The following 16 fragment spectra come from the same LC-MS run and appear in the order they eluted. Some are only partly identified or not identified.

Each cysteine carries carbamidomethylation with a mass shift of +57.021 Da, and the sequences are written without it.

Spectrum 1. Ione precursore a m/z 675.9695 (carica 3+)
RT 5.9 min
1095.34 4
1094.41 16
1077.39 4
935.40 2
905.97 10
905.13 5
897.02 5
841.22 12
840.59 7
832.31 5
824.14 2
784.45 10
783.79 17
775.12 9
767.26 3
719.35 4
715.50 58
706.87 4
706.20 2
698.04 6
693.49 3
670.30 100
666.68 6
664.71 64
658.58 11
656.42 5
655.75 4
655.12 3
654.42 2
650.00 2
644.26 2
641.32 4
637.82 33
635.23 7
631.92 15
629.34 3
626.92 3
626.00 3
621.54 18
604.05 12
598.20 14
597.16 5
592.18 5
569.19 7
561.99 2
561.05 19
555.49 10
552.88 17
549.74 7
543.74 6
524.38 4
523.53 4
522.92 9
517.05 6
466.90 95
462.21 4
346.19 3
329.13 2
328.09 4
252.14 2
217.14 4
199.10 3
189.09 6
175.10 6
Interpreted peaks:
175.10,y1 +R
462.21,y4 +VTS
719.35,y6 +QE
466.90,y8++ +GR
552.88,y10++ +GD
621.54,y11++ +H
664.71,y12++ +S
715.50,y13++ +T
783.79,y14++ +H
841.22,y15++ +N
561.05,y15+++
604.05,y16+++ +E
637.82,y17+++ +T
217.14,b2 +DT
597.16,b5 +ENH
1094.41,b10
654.42,b12++ +GR
775.12,y14-H2O++
598.20,y16-H2O+++
199.10,b2-H2O
328.09,b3-H2O
767.26,b7-H2O
189.09,a2
670.30,precursor-H2O+++
1095.34,b10 13C
Best match: DTENHTSHGDGRQEVTSR (99%)
Explained intensity: 73%
Organism: Homo sapiens
Residues whose order the peaks leave open: G9-D10, G11-R12, Q13-E14, V15-S17

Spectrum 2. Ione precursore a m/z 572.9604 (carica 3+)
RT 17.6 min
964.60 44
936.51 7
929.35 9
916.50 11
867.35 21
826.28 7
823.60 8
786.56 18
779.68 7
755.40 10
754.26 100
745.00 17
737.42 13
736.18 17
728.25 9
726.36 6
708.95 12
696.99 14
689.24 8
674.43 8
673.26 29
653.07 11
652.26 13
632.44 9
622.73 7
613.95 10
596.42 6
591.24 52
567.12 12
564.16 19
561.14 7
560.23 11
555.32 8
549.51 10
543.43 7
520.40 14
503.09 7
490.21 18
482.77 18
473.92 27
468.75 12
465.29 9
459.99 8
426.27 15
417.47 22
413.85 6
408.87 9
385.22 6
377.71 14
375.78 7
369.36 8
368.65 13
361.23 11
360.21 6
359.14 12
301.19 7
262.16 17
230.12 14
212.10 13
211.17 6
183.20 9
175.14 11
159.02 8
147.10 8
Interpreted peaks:
147.10,y1 +K
262.16,y2 +D
689.24,y6
826.28,y7 +H
413.85,y7++
652.26,y11++
708.95,y12++ +L
520.40,y14+++ +AA
823.60,y15++ +S
159.02,b2 +AS
230.12,b3 +A
301.19,b4 +A
728.25,b14++
359.14,y3-H2O
212.10,b3-H2O
549.51,b11-H2O++ or y15+++
567.12,precursor-H2O+++
Best match: ASAALHNIIHSQPDDK (99%)
Explained intensity: 20%
Organism: Homo sapiens
Residues whose order the peaks leave open: H6-I9, S11-D14

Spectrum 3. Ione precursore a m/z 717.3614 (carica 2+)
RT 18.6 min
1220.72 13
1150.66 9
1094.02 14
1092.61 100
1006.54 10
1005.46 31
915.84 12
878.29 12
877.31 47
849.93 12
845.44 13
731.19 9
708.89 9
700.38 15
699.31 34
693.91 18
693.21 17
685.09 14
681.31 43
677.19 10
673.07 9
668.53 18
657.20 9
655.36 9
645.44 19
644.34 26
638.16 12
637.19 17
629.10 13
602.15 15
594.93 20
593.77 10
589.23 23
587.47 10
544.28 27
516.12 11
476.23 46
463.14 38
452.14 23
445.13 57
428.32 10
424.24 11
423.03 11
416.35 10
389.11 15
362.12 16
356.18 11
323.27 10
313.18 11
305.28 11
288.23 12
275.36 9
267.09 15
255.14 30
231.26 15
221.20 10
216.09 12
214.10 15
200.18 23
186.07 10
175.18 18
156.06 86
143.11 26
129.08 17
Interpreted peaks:
175.18,y1 +R
288.23,y2 +L
389.11,y3 +T
476.23,y4 +S
589.23,y5 +I
877.31,y7 +CQ
1005.46,y8 +Q
1092.61,y9 +S
1220.72,y10 +Q
143.11,b2 +AA
214.10,b3 +A
845.44,b8
699.31,b7-H2O
186.07,a3
700.38,b7-H2O 13C
878.29,y7 13C
1006.54,y8 13C
Best match: AAAQSQCQISTLR (99%)
Explained intensity: 35%
Organism: Homo sapiens
Residues whose order the peaks leave open: C7-Q8

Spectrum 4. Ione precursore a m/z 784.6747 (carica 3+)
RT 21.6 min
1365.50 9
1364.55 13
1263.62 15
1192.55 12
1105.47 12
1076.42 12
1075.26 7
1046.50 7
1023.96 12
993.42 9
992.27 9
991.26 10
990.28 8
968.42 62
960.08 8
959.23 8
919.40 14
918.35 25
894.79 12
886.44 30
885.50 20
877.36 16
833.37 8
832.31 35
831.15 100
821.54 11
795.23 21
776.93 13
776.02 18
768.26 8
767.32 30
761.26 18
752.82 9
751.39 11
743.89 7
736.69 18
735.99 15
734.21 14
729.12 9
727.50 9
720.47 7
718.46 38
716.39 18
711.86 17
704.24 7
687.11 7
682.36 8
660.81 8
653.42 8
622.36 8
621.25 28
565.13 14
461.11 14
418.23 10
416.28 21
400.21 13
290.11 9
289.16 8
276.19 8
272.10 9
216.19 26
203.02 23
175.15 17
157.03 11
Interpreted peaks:
175.15,y1 +R
461.11,y4 +SAQ
621.25,y5 +C
734.21,y6 +L
831.15,y7 +P
416.28,y7++
918.35,y8 +S
1046.50,y9 +Q
1263.62,y11 +GC
1364.55,y12 +T
751.39,y13++ +H
795.23,y14++ +S
894.79,y16++ +QA
968.42,y17++ +F
1075.26,y19++ +SQ
203.02,b2 +SD
290.11,b3 +S
418.23,b4 +Q
565.13,b5 +F
761.26,b14++
990.28,b18++
157.03,y1-H2O
821.54,y15-H2O++
885.50,y16-H2O++
272.10,b3-H2O
400.21,b4-H2O
622.36,y5 13C
832.31,y7 13C
919.40,y8 13C
1365.50,y12 13C
Best match: SDSQFQASHTGCQSPLCSAQR (99%)
Explained intensity: 56%
Organism: Homo sapiens
Residues whose order the peaks leave open: S1-D2, Q6-A7, G11-C12, A19-Q20

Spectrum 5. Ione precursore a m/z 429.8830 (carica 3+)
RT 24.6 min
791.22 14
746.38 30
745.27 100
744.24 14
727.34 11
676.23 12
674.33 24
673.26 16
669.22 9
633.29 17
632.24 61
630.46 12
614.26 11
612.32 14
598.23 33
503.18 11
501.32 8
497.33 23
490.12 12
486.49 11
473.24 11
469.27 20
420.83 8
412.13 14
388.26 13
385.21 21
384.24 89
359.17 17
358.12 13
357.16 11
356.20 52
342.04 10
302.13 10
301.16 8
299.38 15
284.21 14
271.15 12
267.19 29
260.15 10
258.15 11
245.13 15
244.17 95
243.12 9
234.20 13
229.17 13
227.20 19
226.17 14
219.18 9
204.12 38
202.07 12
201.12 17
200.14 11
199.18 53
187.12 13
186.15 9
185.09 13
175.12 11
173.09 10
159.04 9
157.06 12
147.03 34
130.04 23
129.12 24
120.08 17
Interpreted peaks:
147.03,y1 +K
244.17,y2 +P
359.17,y3 +D
676.23,y6 +GEM
271.15,b3 +RGG
384.24,b4 +I
497.33,b5 +L
612.32,b6 +D
226.17,y2-H2O
473.24,y4-NH3
243.12,a3
356.20,a4
129.12,a1 or y1-H2O
385.21,b4 13C
Best match: RGGILDGEMDPK (99%)
Explained intensity: 32%
Organism: Homo sapiens
Residues whose order the peaks leave open: R1-G3, G7-M9

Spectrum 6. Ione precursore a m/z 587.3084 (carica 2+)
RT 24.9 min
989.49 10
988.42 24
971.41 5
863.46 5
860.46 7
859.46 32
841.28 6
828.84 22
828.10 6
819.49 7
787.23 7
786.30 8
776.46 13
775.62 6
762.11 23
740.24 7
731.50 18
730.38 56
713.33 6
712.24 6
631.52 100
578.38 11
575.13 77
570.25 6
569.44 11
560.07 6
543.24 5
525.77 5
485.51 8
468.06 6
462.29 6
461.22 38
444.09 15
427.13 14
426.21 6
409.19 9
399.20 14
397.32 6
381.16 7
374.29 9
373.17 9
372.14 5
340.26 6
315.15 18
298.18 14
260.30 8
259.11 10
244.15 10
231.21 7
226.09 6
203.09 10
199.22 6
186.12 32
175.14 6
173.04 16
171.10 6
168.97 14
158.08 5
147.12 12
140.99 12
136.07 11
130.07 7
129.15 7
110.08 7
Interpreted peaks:
147.12,y1 +K
461.22,y4 +SNL
631.52,y6 +GI
730.38,y7 +V
859.46,y8 +E
988.42,y9 +E
186.12,b2 +AN
315.15,b3 +E
444.09,b4 +E
543.24,b5 +V
129.15,y1-H2O
971.41,y9-NH3
168.97,b2-NH3
298.18,b3-NH3
426.21,b4-H2O
427.13,b4-NH3
158.08,a2
578.38,precursor-H2O++
462.29,y4 13C
731.50,y7 13C
860.46,y8 13C
989.49,y9 13C
Best match: ANEEVGISNLK (99%)
Explained intensity: 51%
Organism: Homo sapiens
Residues whose order the peaks leave open: A1-N2, G6-I7, S8-L10

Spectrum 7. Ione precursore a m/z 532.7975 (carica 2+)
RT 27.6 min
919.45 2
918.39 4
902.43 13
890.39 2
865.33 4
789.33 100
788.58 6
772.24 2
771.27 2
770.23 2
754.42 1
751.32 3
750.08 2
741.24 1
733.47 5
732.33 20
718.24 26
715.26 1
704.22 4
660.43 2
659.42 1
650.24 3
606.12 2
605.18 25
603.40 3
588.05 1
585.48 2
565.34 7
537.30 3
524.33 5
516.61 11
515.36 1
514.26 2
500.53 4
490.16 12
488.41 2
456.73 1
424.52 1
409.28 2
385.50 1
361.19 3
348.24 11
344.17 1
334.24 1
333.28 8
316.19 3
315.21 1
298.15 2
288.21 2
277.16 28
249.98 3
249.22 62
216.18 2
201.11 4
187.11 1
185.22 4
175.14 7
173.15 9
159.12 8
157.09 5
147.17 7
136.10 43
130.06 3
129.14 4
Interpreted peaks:
147.17,y1 +K
333.28,y2 +W
516.61,b4
603.40,b5 +S
732.33,b6 +E
918.39,b7 +W
316.19,y2-NH3
159.12,Imm-W
733.47,b6 13C
919.45,b7 13C
Best match: RVFLSEWK (90%)
Explained intensity: 14%
Organism: Homo sapiens
Residues whose order the peaks leave open: R1-L4

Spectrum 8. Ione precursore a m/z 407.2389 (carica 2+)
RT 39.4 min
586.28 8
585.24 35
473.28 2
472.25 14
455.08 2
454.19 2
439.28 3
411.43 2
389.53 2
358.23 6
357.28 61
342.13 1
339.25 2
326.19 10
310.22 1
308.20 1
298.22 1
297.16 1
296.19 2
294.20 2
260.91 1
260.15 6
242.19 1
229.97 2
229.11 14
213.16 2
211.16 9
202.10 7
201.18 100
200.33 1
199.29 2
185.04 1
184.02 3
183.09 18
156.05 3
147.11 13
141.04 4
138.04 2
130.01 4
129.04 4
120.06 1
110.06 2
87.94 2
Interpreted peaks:
147.11,y1 +K
260.15,y2 +I
357.28,y3 +P
472.25,y4 +D
585.24,y5 +L
229.11,b2 +DL
129.04,y1-H2O
130.01,y1-NH3
339.25,y3-H2O
454.19,y4-H2O
211.16,b2-H2O
439.28,b4-H2O
201.18,a2
358.23,y3 13C
473.28,y4 13C
586.28,y5 13C
Best match: DLLDPIK (99%)
Explained intensity: 78%
Organism: Homo sapiens
Residues whose order the peaks leave open: D1-L2

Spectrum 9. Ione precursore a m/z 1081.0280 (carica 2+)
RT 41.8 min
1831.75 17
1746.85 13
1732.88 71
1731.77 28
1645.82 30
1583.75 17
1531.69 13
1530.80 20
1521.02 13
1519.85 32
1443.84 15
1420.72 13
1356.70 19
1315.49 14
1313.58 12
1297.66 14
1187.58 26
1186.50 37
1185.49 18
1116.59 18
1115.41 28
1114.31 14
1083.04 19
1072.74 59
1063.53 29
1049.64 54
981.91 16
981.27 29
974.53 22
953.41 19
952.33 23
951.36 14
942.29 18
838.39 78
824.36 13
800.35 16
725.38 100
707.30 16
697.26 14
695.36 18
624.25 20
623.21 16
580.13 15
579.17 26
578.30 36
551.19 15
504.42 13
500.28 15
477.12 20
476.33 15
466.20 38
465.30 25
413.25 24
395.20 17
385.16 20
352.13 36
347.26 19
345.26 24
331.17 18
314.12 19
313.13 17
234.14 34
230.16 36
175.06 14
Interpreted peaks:
175.06,y1 +R
345.26,y3 +GL
352.13,b3 +DVH
466.20,b4 +N
725.38,b6-NH3
551.19,a5
Best match: DVHNIYGLYVHM(ox)ATADGLR (55%); WGSALLSRNHSLEEEFER selected as M+1 (10%)
Another sequence also explains some of the peaks.

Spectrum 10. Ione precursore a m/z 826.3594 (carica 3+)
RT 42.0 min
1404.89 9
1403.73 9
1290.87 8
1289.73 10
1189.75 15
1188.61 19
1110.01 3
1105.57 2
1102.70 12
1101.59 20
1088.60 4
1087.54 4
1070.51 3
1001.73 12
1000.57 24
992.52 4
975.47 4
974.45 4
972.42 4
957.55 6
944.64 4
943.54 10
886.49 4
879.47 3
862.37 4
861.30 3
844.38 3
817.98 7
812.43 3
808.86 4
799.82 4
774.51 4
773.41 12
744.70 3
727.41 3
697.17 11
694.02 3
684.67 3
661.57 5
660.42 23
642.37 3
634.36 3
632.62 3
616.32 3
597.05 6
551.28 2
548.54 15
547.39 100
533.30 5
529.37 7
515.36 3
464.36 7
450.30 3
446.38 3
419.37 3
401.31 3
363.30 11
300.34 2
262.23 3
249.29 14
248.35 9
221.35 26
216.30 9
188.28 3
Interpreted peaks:
248.35,y2 +TK
363.30,y5++ +QYW
812.43,y6 +S
972.42,y7 +C
697.17,b13++
547.39,b6-H2O
548.54,b6-H2O 13C
Best match: DGSPAHPHFMDAELCSQYWTK (90%)
Explained intensity: 28%
Organism: Homo sapiens
Residues whose order the peaks leave open: D1-E13, Q17-W19, T20-K21

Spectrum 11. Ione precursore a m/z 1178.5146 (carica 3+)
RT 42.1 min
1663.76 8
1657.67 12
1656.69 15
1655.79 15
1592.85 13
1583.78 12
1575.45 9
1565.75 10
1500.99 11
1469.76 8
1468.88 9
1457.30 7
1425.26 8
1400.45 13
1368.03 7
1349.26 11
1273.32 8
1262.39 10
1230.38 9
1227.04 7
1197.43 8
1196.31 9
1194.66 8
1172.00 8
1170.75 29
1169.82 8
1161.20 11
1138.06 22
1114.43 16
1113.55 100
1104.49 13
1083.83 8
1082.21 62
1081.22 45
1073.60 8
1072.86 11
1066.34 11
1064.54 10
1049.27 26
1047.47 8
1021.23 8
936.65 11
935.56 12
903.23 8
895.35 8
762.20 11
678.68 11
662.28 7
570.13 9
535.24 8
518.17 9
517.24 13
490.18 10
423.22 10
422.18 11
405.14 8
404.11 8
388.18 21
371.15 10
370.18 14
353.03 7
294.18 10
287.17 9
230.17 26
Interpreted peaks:
294.18,y2 +M(ox)K
422.18,y3 +Q
895.35,y8
1655.79,y15
1021.23,y18++ +THM(ox)
1064.54,y19++ +S
1169.82,y21++ +IP
230.17,b2 +ND
287.17,b3 +G
388.18,b4 +T
1081.22,b21++
404.11,y3-H2O
370.18,b4-H2O
517.24,b5-H2O or y4-H2O
535.24,y4 or b5
1656.69,y15 13C
Best match: NDGTFSDTSSAIIPSTHM(ox)PDANSEFSSGEIQM(ox)K (99%)
Explained intensity: 26%
Organism: Homo sapiens
Residues whose order the peaks leave open: N1-D2, F5-I12, I13-P14, T16-M18, P19-A21, N22-F25, S26-I30, M32-K33

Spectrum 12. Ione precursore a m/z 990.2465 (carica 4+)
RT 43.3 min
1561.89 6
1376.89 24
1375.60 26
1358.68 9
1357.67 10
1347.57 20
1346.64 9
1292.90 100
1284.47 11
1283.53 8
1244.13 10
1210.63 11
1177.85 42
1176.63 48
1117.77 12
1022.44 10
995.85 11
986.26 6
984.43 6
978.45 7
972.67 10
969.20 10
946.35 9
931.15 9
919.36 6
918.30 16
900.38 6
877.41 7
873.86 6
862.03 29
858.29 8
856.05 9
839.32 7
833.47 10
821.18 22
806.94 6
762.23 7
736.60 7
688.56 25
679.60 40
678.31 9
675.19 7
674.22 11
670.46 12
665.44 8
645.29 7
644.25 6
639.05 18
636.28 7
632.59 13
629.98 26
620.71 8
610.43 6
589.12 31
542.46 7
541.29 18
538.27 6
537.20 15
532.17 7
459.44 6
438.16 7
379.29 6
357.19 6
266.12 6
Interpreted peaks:
357.19,y3 +PLK
541.29,y5 +PS
678.31,y6 +H
1176.63,y10
589.12,y10++
645.29,y11++ +L
1346.64,y12 +G
1561.89,y14 +NT
873.86,y16++ +NA
1244.13,y24++
862.03,y25+++ +P
438.16,b4
537.20,b5 +V
918.30,b8 +PFH
639.05,b12++
1375.60,b13 +V
688.56,b13++
821.18,b16++ +PPA
877.41,b17++ +I
978.45,b19++ +NS
900.38,b8-H2O
1357.67,b13-H2O
969.20,b19-H2O++
1347.57,a13
538.27,b5 13C
542.46,y5 13C
1358.68,b13-H2O 13C
Best match: ENGHVPFHPSSSVPPAINSIGSNANTGLPCQIHPSPLK (99%)
Explained intensity: 44%
Organism: Homo sapiens
Residues whose order the peaks leave open: E1-H4, P6-H8, P9-S12, P15-A16, N18-S19, I20-S22, N23-A24, N25-T26, P29-I32, P34-S35, P36-K38

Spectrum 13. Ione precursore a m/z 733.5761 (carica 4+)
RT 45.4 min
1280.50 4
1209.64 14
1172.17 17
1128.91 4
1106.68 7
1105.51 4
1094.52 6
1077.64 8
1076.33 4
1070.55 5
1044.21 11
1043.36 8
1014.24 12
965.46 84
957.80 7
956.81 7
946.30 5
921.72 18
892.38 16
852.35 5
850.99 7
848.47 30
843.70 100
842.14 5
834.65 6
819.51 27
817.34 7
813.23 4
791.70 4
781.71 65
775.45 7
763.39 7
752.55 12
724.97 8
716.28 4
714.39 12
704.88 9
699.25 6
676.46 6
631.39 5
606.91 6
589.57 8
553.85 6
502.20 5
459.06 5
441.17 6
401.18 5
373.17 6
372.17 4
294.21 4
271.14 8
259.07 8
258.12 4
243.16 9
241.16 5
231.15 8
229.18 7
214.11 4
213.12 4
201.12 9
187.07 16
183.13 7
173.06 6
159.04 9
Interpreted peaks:
502.20,y4
631.39,y5 +E
817.34,y6 +W
946.30,y7 +E
606.91,y9++ +HE
1014.24,y16++
1070.55,y17++ +L
752.55,y18+++ +D
781.71,y19+++ +S
819.51,y20+++ +L
259.07,b2 +EE
241.16,b2-H2O
372.17,b3-H2O
459.06,b4-H2O
231.15,a2
848.47,y21+++ or b21-H2O+++
159.04,Imm-W
Best match: EEMSLSDLNSQDRVDHEEWEMVPR (99%)
Explained intensity: 30%
Organism: Homo sapiens
Residues whose order the peaks leave open: M3-S4, N9-D15, H16-E17, M21-R24

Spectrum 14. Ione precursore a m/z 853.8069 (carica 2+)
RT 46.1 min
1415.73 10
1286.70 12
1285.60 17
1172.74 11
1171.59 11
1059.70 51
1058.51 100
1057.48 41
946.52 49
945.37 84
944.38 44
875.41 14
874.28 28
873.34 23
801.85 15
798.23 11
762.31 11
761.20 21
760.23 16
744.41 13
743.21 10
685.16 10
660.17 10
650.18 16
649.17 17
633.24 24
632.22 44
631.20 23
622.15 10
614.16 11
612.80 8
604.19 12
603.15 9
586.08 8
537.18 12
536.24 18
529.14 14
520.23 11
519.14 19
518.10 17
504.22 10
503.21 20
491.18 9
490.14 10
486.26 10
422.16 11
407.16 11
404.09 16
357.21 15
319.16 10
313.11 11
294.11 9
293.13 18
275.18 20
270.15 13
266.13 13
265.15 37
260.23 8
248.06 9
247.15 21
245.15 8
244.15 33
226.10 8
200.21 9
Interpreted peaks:
313.11,y2 +M(ox)F
631.20,y6
270.15,b3 +DPG
529.14,b6 +MGA
660.17,b7 +M
944.38,b11-H2O
1058.51,b13-H2O
632.22,a7
1059.70,b13-H2O 13C
Best match: DPGMGAMGGMGGGM(ox)GGGM(ox)F (80%); DPGMGAMGGM(ox)GGGMGGGM(ox)F (5%)
The site of the modification is ambiguous.
Organism: Homo sapiens

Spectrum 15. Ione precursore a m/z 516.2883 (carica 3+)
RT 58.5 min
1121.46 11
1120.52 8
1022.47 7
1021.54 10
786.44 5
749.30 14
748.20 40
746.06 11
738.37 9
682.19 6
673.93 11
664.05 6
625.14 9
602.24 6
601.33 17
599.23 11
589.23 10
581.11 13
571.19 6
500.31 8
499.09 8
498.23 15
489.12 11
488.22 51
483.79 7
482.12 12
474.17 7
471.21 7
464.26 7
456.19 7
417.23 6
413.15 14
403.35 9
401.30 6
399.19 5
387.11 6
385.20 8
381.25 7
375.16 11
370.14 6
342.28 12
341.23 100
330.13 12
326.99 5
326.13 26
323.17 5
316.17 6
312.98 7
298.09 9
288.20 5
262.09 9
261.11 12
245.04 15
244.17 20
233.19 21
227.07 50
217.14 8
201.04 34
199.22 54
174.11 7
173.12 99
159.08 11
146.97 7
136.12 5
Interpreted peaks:
146.97,y1 +K
173.12,y3++ +PT
261.11,b2 +FL
375.16,b3 +N
488.22,b4 +L
738.37,b6 +IH
385.20,y4-NH3
471.21,b4-NH3
233.19,a2
601.33,y6 or b5
489.12,b4 13C
Best match: FLNLIHHAAQGPTK (55%)

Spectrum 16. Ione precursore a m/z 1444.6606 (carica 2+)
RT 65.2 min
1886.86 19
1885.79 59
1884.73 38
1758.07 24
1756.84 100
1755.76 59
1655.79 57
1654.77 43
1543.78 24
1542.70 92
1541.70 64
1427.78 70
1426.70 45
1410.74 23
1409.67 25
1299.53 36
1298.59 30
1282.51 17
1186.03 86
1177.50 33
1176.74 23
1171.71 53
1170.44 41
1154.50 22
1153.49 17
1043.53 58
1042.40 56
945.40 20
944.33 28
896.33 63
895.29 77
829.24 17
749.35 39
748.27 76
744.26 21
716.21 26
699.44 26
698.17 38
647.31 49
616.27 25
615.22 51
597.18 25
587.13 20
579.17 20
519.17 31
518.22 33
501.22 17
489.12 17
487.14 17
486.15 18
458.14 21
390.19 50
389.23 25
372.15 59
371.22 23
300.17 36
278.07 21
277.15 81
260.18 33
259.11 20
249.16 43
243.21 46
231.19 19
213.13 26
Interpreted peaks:
260.18,y2 +LK
389.23,y3 +E
518.22,y4 +E
647.31,y5 +E
748.27,y6 +T
895.29,y7 +F
1042.40,y8 +F
1170.44,y9 +Q
1298.59,y10 +Q
1426.70,y11 +Q
1541.70,y12 +D
1654.77,y13 +L
1755.76,y14 +T
1884.73,y15 +E
1186.03,y19++
277.15,b2 +EF
390.19,b3 +L
371.22,y3-H2O
1153.49,y9-NH3
1409.67,y11-NH3
1176.74,y19-H2O++
259.11,b2-H2O
372.15,b3-H2O
249.16,a2
501.22,b4-H2O or y4-NH3
749.35,y6 13C
1410.74,y11-NH3 13C
Best match: EFLEPDSWETLDQQQFFTEEELK (99%)
Explained intensity: 48%
Organism: Homo sapiens
Residues whose order the peaks leave open: E1-F2, P5-W8, L22-K23

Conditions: Organisms in this study: Homo sapiens and Human coronavirus OC43. Sample conditions: strain: HEK293; material: cells. Proteins were proteolysed with trypsin. These are HCD spectra acquired on Orbitrap Fusion Lumos. Fragment tolerance: 0.5 m/z.